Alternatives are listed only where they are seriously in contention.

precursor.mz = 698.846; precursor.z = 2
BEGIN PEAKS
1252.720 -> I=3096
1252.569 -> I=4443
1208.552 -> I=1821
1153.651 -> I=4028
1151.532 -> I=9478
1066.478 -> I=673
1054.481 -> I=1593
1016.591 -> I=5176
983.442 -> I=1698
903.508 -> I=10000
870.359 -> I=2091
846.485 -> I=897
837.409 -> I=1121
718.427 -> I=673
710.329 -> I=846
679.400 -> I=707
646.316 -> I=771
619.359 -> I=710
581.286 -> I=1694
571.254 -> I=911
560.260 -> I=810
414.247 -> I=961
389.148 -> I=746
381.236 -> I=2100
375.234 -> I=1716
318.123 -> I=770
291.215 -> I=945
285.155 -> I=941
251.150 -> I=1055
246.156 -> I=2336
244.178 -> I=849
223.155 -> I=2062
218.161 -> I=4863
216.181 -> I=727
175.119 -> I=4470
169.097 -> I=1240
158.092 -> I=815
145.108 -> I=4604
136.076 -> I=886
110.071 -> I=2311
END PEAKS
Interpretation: [iTRAQ4plex]-TPALC[Carbamidomethyl]EVFC[Carbamidomethyl]R
Certainty: 0.99
PTMs: an iTRAQ 4-plex tag on the N-terminus, carbamidomethylation on C5 and carbamidomethylation on C9
Chemical formula: C57[13C]3H97N16[15N]O17S2
Explained intensity: 43%
Protein match: Glutathione hydrolase 1 proenzyme (Ggt1, Q60928)
Location: 187-196
Fragment matches:
175.119  y1
581.286  y4
710.329  y5
870.359  y6
983.442  y7
1054.481  y8
1151.532  y9
246.156  b1
414.247  b3
158.092  y1-NH3
318.123  y2-NH3
218.161  a1
389.148  C[Carbamidomethyl]EV internal
571.254  PALC[Carbamidomethyl]E internal
145.108  intact tag

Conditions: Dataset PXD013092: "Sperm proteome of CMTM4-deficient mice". Sample species: Mus musculus. The sample: material: sperm; itraq mix: Cmtm4 knockout and wild type. Protease for the digest: trypsin. Instrument = Q Exactive.